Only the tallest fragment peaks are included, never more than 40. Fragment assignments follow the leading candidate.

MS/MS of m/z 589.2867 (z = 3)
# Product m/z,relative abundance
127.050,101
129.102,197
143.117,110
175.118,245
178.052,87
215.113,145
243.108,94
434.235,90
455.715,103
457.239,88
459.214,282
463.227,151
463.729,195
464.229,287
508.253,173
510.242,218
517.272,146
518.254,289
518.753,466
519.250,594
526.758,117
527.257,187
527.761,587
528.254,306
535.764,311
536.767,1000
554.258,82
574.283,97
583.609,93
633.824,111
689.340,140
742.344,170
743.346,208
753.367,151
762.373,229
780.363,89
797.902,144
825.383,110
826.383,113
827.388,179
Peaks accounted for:
175.118 → y1 +R
434.235 → y4 +AST
633.824 → y11^2
762.373 → y13^2 +EQ
243.108 → b2 +(cam)-NA
689.340 → y12-NH3^2
753.367 → y13-H2O^2
215.113 → a2
583.609 → precursor-NH3^3
Candidates, best first:
- (cam)-NAEQFKDQADKASTR 0.30

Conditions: Derived from Mus musculus. Recorded for this sample: material: keratinocytes; genotype: Cre-inducible TurboID-MAP3K1 transgenic. Proteins were proteolysed with trypsin. The measurements used Orbitrap Eclipse as the mass spectrometer and HCD for fragmentation.